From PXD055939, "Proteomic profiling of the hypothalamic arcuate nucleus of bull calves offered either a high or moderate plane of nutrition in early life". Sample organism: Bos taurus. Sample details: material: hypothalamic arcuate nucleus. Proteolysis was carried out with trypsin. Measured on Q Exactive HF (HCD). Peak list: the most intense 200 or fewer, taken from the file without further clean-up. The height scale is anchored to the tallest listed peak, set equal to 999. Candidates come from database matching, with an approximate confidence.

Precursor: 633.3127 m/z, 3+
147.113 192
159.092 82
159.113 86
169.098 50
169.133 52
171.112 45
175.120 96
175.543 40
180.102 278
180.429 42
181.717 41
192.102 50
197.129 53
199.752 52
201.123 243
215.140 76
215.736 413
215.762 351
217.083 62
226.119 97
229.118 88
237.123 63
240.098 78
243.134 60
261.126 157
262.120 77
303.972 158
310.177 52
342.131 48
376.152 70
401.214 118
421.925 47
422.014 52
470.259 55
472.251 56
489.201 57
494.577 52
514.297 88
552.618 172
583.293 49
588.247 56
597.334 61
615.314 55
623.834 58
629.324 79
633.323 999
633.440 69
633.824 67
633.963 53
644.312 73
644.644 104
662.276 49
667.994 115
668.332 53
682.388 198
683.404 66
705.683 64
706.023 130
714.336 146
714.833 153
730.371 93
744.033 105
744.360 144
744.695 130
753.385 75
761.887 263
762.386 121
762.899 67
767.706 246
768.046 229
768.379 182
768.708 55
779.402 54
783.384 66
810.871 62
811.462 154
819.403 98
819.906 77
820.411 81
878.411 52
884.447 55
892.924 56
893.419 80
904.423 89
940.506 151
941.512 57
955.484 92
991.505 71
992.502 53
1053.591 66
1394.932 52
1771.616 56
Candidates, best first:
* IM(+15.99)DPDEQLETLHEALK: near certain
Modifications: oxidation on M2
Formula: C81H132N20O30S
Calculated mass: 1896.9139 Da
Bond coverage: 8 of 15
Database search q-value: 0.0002
Peak annotations: y1 147.113, b2-CH4SO 197.129, b2 261.126, b3 376.152, y5 597.334, y13^2 761.887, y13^2 M+1 762.386, y7 811.462, y14^2 819.403, y14^2 M+1 819.906, y14^2 M+2 820.411, y15^2 892.924, y15^2 M+1 893.419, y8 940.506, y8 M+1 941.512, y9 1053.591